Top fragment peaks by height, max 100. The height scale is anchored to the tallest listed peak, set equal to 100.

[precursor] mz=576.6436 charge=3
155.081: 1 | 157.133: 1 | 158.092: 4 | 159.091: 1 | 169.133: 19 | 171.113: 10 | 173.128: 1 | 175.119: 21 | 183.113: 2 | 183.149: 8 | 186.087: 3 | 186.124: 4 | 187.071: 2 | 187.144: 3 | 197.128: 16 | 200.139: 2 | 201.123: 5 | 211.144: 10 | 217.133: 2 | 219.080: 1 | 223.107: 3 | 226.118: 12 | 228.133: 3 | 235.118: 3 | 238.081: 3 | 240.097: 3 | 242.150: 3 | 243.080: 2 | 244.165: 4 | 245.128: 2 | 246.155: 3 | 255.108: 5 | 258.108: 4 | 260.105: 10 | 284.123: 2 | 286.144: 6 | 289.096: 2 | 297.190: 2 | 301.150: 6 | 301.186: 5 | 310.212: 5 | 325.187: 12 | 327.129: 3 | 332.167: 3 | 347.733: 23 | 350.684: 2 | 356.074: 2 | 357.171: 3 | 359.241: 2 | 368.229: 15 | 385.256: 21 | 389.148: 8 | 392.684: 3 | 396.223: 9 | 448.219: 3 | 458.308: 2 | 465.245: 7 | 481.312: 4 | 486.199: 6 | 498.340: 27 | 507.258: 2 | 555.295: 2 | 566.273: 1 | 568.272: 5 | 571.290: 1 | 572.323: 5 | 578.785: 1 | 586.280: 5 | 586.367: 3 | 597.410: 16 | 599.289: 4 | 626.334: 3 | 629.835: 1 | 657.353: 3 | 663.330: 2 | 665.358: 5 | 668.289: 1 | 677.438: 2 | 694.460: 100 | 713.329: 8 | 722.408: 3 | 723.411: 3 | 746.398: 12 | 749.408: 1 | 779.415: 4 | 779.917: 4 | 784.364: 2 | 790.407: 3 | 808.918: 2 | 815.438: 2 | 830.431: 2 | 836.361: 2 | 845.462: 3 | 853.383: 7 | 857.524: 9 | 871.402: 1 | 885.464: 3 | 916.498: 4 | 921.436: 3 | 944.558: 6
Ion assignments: 175.12 = y1, 385.26 = y3, 498.34 = y4, 597.41 = y5, 694.46 = y6, 347.73 = y6(2+), 857.52 = y7, 944.56 = y8, 260.11 = b2, 389.15 = b3, 486.20 = b4, 599.29 = b5, 713.33 = b6, 784.36 = b7, 871.40 = b8, 158.09 = y1-NH3, 368.23 = y3-NH3, 481.31 = y4-NH3, 677.44 = y6-NH3, 243.08 = b2-NH3, 853.38 = b8-H2O, 571.29 = a5, 169.13 = int(PV-CO), 183.15 = int(PL-CO), 186.09 = int(NA), 197.13 = int(PV), 200.14 = int(LN-CO), 211.14 = int(PL), 228.13 = int(LN), 240.10 = int(QE-H2O), 258.11 = int(QE), 310.21 = int(PVL), 325.19 = int(PLN), 396.22 = int(PLNA)
Candidates, best first: {"MQEPLNASYPVLPLR": "99%"}
Calculated monoisotopic mass: 1726.9076 Da | Precursor mass error: +0.8 ppm | Cleavages seen: 12 of 14 | Species: Ruegeria pomeroyi | Order taken from the database: M1-Q2, P13-L14

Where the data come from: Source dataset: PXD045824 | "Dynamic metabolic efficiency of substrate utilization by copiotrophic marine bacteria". The study's record names Alteromonas macleodii and Ruegeria pomeroyi DSS-3. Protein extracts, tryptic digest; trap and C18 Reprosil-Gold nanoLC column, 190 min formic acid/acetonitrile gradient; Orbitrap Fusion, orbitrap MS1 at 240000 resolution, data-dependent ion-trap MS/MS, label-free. Recorded for this sample: strain: DSS-3; material: cells; medium: acetate. Proteins were cut into peptides with trypsin. The instrument used was Orbitrap Fusion.